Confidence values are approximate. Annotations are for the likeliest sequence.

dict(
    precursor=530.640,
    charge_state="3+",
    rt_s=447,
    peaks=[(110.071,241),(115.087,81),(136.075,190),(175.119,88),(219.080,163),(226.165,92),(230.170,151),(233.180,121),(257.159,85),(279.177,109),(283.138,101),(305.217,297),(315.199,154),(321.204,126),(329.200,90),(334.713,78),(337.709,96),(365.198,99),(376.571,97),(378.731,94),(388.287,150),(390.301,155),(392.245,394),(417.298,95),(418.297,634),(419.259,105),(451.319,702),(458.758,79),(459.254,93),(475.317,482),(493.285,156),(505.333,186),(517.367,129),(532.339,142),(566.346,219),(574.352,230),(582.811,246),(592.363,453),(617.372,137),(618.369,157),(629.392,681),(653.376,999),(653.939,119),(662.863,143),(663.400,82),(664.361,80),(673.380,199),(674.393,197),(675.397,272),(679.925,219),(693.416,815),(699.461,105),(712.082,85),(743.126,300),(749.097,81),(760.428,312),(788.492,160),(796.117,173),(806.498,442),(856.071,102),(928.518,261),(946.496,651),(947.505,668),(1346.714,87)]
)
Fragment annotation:
226.165 → y1^2
305.217 → tag ion
392.245 → b1
451.319 → y1
505.333 → b2
566.346 → y2
574.352 → b3-H2O
592.363 → b3
653.376 → y3
675.397 → b4-H2O
693.416 → b4
788.492 → b5-H2O
806.498 → b5
Sequence: [TMTpro]-SISTLMSDK[TMTpro]
Est. probability: 0.99
Runners-up: none
Modified residues: a TMTpro tag on the N-terminus and a TMTpro tag on K9; Elemental formula: C56[13C]14H122N12[15N]4O22S; Calculated mass: 1588.8991 Da; Matched intensity: 36%; Backbone bonds with an ion: 8 of 8; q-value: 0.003; Protein: Anion exchange protein 2 (SLC4A2, P04920); Location: 575-583; Species: Homo sapiens; Observed mass: 1588.898 Da

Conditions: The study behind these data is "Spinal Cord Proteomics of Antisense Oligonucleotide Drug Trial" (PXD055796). The biological source of the sample is Homo sapiens. Recorded for this sample: run type: fraction series; material: spinal cord tissue; extract: high-pH reversed-phase peptide fraction; fraction: 06. The protease used was trypsin. Instrument: Orbitrap Astral; fragmentation: HCD.